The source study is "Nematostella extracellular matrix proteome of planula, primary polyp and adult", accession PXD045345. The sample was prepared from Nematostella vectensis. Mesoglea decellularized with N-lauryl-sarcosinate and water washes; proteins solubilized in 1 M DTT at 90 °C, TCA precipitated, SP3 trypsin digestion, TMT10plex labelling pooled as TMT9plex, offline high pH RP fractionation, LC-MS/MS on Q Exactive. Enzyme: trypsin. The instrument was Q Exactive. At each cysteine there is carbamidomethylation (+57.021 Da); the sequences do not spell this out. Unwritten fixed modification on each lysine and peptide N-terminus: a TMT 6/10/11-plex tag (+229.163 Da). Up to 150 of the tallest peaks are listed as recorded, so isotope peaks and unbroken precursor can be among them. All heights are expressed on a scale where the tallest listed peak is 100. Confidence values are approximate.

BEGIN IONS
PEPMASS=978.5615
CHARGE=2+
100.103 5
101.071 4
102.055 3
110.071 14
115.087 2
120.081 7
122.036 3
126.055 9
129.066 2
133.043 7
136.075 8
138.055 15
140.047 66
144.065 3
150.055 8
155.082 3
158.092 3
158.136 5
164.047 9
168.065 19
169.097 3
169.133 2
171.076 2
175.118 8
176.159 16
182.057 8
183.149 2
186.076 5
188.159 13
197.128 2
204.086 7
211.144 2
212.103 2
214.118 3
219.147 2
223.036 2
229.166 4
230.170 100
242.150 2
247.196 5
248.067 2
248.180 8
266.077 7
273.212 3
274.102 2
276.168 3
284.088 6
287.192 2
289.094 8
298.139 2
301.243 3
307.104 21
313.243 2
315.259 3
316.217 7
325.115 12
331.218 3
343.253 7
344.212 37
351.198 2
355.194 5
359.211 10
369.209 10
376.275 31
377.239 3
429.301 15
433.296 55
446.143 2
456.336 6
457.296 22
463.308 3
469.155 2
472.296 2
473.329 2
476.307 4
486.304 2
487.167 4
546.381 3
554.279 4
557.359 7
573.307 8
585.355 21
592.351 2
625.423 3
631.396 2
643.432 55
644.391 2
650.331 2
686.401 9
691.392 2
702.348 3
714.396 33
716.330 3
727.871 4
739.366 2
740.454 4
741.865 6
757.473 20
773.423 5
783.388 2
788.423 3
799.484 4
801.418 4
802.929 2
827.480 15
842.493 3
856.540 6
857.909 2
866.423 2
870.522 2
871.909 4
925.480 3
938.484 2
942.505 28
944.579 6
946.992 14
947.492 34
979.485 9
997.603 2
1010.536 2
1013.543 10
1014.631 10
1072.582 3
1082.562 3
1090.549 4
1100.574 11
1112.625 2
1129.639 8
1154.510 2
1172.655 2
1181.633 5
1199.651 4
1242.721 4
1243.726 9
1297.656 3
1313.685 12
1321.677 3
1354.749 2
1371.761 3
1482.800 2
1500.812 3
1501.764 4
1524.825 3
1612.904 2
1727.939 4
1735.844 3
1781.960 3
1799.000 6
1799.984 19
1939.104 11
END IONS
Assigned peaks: 376.275 is y1 +K | 433.296 is y2 +G | 546.381 is y3 +I | 643.432 is y4 +P | 757.473 is y5 +N | 856.540 is y6 +V | 1129.639 is y9 +DAS | 1242.721 is y10 +I | 1371.761 is y11 +E | 1612.904 is y13 +LQ | 344.212 is b1 +N | 457.296 is b2 +L | 585.355 is b3 +Q | 714.396 is b4 +E | 827.480 is b5 +I | 942.505 is b6 +D | 1013.543 is b7 +A | 1100.574 is b8 +S | 1199.651 is b9 +V | 1313.685 is b10 +N | 625.423 is y4-H2O | 740.454 is y5-NH3 | 1354.749 is y11-NH3 | 1482.800 is y12-NH3 | 925.480 is b6-NH3 | 1082.562 is b8-H2O | 1181.633 is b9-H2O | 316.217 is a1 | 429.301 is a2 | 557.359 is a3 | 686.401 is a4 | 799.484 is a5 | 1072.582 is a8 | 183.149 is internal-PI-CO | 211.144 is internal-PI | 212.103 is internal-NP | 214.118 is internal-VN | 242.150 is internal-LQ | 274.102 is internal-DAS | 101.071 is imm. Q | 102.055 is imm. E | 230.170 is tag ion
Match: NLQEIDASVNPIGK (99%)
Modified residues: only the fixed ones
Mass error: -0.5 ppm
Intensity explained: 47%
Bonds covered: 13 of 13
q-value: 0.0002
Measured neutral mass: 1955.108 Da
Residues whose order the peaks leave open: none